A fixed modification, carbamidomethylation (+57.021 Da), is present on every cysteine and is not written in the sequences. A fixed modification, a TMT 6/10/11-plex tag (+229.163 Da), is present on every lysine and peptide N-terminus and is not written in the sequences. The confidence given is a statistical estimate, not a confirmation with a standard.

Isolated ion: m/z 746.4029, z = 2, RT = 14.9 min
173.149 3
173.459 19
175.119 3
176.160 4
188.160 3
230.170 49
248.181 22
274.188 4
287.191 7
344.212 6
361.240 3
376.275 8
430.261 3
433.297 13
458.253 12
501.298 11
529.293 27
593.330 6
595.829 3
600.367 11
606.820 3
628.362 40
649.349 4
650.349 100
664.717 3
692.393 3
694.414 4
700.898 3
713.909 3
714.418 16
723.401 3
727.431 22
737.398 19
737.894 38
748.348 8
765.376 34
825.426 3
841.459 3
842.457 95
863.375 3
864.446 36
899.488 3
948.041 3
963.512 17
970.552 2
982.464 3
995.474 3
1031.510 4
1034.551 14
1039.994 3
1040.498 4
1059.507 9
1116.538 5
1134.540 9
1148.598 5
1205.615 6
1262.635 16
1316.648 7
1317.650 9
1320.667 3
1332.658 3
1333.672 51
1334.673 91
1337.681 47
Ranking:
  GGNAVVDGCGK (0.99)
Modifications: only the fixed ones
Formula: C56[13C]8H108N16[15N]2O20S
Calculated mass: 1490.7917 Da
Precursor mass error: -0.3 ppm
Intensity explained: 62%
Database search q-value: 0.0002
Protein match: Glutamate--cysteine ligase catalytic subunit (GCLC, P48506)
Location: 493-503
Neutral mass: 1490.791 Da
Peak labels: 376.275: y1 | 433.297: y2 | 593.330: y3 | 650.349: y4 | 765.376: y5 | 864.446: y6 | 963.512: y7 | 1034.551: y8 | 1148.598: y9 | 1205.615: y10 | 287.191: b1 | 344.212: b2 | 458.253: b3 | 529.293: b4 | 628.362: b5 | 727.431: b6 | 842.457: b7 | 1059.507: b9 | 1116.538: b10 | 748.348: y5-17 | 825.426: b7-17 | 430.261: a3 | 501.298: a4 | 600.367: a5 | 1031.510: a9 | 737.398: parent-18(2+) | 737.894: parent-17(2+) | 230.170: intact tag

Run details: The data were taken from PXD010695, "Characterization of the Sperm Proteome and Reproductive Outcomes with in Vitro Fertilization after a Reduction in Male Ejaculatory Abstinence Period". Organism of origin: Homo sapiens. Sample conditions: material: sperm from semen; clinical group: normal. Proteins were digested with trypsin. Measured on Orbitrap Fusion (HCD).